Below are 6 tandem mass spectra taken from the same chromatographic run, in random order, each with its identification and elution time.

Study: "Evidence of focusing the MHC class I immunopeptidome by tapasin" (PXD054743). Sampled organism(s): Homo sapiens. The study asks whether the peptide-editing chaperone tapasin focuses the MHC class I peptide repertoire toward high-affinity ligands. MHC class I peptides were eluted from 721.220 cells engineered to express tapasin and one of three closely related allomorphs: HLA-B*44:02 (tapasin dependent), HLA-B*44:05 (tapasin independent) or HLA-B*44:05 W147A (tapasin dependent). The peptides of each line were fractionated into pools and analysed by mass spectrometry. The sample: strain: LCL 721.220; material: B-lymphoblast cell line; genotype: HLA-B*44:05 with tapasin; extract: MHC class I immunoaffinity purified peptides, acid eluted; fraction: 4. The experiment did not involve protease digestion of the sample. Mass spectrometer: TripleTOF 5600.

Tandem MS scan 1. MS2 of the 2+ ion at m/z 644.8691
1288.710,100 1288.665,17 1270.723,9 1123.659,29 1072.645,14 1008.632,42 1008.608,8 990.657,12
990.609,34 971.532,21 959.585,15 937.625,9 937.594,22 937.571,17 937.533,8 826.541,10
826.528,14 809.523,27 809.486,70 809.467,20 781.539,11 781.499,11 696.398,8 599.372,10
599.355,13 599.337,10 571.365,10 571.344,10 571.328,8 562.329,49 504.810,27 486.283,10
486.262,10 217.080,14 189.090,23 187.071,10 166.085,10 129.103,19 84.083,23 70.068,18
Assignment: SEIRLPLKADF
Chance of being right: 0.99
Runners-up: nothing close
Fragment annotation: 809.486 -> b7 | 562.329 -> b10^2+ | 1008.632 -> b9 | 990.609 -> b9-H2O | 1123.659 -> b10 | 504.810 -> b9^2+ | 189.090 -> a2 | 937.594 -> b8 | 70.068 -> imm P | 959.585 -> y8 | 1072.645 -> y9 | 217.080 -> b2 | 599.355 -> b5 | 187.071 -> int(AD) | 166.085 -> y1 | 486.262 -> b4 | 696.398 -> b6
RT: 48.8 min

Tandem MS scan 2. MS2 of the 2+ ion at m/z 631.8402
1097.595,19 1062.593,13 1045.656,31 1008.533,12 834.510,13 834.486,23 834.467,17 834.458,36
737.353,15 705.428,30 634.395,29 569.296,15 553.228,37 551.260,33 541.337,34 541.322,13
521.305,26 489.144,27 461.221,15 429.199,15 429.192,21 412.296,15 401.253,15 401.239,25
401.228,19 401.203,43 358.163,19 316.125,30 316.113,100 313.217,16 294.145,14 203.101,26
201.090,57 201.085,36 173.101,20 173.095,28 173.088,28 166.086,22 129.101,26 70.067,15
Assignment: AEDIEALKVQF
Chance of being right: 0.99
Runners-up: nothing close
Fragment annotation: 316.113 -> b3 | 401.203 -> a4 | 201.085 -> b2 | 705.428 -> y6 | 634.395 -> y5 | 173.095 -> a2 | 521.305 -> y4 | 166.086 -> y1 | 1097.595 -> b10 | 358.163 -> int(EDI) | 834.467 -> y7 | 429.199 -> b4 | 294.145 -> y2 | 1062.593 -> y9
RT: 52.5 min

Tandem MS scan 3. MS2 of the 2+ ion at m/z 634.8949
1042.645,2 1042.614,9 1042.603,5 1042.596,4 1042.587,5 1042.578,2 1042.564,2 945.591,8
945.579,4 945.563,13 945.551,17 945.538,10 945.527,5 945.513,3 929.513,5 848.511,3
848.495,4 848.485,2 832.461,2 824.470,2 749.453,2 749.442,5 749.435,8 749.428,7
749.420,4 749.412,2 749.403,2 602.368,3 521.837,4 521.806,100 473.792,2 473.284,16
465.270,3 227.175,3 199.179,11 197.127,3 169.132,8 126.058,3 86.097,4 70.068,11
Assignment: LLPPVFNIRSL
Chance of being right: 0.99
Runners-up: nothing close
Fragment annotation: 521.806 -> y9^2+ | 945.551 -> y8 | 473.284 -> y8^2+ | 199.179 -> a2 | 169.132 -> int(PV-CO) | 749.428 -> y6 | 1042.603 -> y9 | 86.097 -> imm L/I | 848.495 -> y7 | 602.368 -> y5 | 227.175 -> b2 | 197.127 -> int(PV)
RT: 65.2 min

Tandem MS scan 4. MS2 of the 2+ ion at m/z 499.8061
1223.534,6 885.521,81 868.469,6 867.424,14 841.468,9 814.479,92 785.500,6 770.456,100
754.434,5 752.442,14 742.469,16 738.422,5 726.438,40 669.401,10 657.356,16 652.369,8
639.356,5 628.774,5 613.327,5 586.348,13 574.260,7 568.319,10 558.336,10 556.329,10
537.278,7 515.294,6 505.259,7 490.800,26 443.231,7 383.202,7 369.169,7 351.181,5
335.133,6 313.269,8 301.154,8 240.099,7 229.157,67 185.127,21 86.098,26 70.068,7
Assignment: IASQRLTPL
Chance of being right: 0.99
Runners-up: nothing close
Fragment annotation: 770.456 -> b7 | 814.479 -> y7 | 885.521 -> y8 | 229.157 -> y2 | 86.098 -> imm L/I | 490.800 -> precursor-H2O^2+ | 185.127 -> b2 | 752.442 -> b7-H2O | 669.401 -> b6 | 556.329 -> b5 | 652.369 -> b6-NH3 | 70.068 -> imm P | 383.202 -> b4-NH3
RT: 35.4 min

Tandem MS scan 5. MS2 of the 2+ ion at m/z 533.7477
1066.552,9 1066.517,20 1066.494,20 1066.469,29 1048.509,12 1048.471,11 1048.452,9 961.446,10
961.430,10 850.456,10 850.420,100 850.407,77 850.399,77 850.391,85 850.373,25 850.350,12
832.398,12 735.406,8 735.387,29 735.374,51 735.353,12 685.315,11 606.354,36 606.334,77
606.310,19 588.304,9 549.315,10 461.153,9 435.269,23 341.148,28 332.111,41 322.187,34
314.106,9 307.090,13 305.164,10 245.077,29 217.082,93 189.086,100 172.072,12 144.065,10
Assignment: SEDEGNLRF
Chance of being right: 0.99
Runners-up: nothing close
Fragment annotation: 189.086 -> a2 | 217.082 -> b2 | 850.407 -> y7 | 606.334 -> y5 | 735.374 -> y6 | 332.111 -> b3 | 322.187 -> y2 | 245.077 -> int(ED) | 435.269 -> y3 | 172.072 -> int(GN) | 832.398 -> y7-H2O | 961.430 -> y8-H2O | 549.315 -> y4 | 305.164 -> y2-NH3 | 461.153 -> b4
RT: 36.2 min

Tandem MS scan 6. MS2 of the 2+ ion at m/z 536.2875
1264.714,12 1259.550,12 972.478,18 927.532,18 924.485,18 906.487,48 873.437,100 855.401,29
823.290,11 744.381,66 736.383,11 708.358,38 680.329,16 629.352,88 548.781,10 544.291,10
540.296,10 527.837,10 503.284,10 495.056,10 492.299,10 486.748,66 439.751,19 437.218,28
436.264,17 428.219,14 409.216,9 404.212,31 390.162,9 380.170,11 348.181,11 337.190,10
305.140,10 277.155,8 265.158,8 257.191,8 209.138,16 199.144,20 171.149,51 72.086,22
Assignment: VVEDHRAVF
Chance of being right: 0.99
Runners-up: nothing close
Fragment annotation: 873.437 -> y7 | 629.352 -> y5 | 744.381 -> y6 | 486.748 -> y8^2+ | 171.149 -> a2 | 906.487 -> b8 | 404.212 -> b7^2+ | 855.401 -> y7-H2O | 437.218 -> y7^2+ | 199.144 -> b2 | 972.478 -> y8 | 428.219 -> y7-H2O^2+ | 736.383 -> b6 | 492.299 -> y4 | 265.158 -> y2
RT: 34.0 min